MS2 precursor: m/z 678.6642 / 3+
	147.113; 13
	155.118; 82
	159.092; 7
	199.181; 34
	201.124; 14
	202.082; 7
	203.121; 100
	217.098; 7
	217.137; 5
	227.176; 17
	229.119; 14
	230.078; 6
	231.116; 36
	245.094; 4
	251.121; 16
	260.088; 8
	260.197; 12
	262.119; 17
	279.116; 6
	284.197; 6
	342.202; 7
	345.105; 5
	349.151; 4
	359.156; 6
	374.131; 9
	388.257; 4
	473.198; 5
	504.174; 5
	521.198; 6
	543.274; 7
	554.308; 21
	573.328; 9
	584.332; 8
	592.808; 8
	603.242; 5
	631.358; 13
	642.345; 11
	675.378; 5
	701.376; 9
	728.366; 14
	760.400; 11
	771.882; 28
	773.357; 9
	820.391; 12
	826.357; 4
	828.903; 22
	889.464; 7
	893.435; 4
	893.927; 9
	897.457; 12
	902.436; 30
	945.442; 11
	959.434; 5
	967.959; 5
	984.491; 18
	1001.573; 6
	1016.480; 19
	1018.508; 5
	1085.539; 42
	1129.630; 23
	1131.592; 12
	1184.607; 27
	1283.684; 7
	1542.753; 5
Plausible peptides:
  VMFNSGDVVTSHEGWQLK, very strong
PTMs: none
Elemental formula: C90H136N24O28S
Calculated mass: 2032.9677 Da
Matched intensity: 60%
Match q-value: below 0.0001
Organism: Photorhabdus laumondii
Ions assigned:
y1 147.113
W immonium 159.092
int(VT) 201.124
int(NS) 202.082
a2 203.121
b2 231.116
int(MF-CO) 251.121
int(SGD) 260.088
y2 260.197
int(FN) 262.119
int(MF) 279.116
int(FNS) 349.151
int(SGDV) 359.156
int(NSGD) 374.131
y3 388.257
y9++ 543.274
y10++ 592.808
y5 631.358
y11++ 642.345
y13++ 728.366
y6 760.400
y14++ 771.882
y15-NH3++ 820.391
y15++ 828.903
y16-H2O++ 893.435
y16-NH3++ 893.927
y7 897.457
y16++ 902.436
y17++ 967.959
y8 984.491
y9 1085.539
y10 1184.607
y11 1283.684
y14 1542.753

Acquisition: Taxon: Photorhabdus laumondii. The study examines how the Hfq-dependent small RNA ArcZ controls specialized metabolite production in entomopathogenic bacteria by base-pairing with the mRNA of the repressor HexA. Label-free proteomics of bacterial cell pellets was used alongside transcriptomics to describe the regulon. Protease: trypsin. Data were collected on Q Exactive.